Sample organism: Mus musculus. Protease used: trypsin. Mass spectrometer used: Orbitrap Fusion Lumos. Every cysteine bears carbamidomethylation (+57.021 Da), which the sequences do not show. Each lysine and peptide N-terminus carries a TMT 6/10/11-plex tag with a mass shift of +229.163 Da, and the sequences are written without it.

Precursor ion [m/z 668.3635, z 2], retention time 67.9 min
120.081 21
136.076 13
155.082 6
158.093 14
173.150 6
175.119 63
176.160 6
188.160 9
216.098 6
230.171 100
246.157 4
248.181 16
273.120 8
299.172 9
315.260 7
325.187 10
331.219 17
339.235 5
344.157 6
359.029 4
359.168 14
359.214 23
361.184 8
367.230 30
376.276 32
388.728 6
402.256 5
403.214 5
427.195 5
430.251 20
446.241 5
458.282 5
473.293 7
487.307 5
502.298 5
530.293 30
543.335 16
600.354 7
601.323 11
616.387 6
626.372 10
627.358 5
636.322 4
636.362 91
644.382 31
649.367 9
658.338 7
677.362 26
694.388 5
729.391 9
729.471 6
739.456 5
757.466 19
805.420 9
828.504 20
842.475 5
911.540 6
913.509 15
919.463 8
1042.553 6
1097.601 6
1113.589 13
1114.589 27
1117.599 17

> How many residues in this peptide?
Number of residues: 10.

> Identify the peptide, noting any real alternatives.
  EALTLAM(ox)ADR | near certain

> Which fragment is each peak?
158.093 y1-NH3+ | 175.119 y1+ | 230.171 whole tag | 273.120 y2-NH3+ | 331.219 a1+ | 344.157 y3-NH3+ | 359.214 b1+ | 361.184 y3+ | 402.256 a2+ | 430.251 b2+ | 543.335 b3+ | 616.387 a4+ | 626.372 b4-H2O+ | 636.362 p-CH4SO++ | 644.382 b4+ | 729.391 y7-CH4SO+ | 729.471 a5+ | 739.456 b5-H2O+ | 757.466 b5+ | 828.504 b6+ | 842.475 y8-CH4SO+ | 911.540 b7-CH4SO+ | 913.509 y9-CH4SO+ | 1097.601 b9-CH4SO+

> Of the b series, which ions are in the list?
b1, b2, b3, b4, b5 and b6.

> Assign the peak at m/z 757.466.
It is b5+ at m/z 757.466: the first 5 residues (EALTL), charge 1+.

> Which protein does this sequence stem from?
Synemin (Synm, Q70IV5), residues 281 to 290.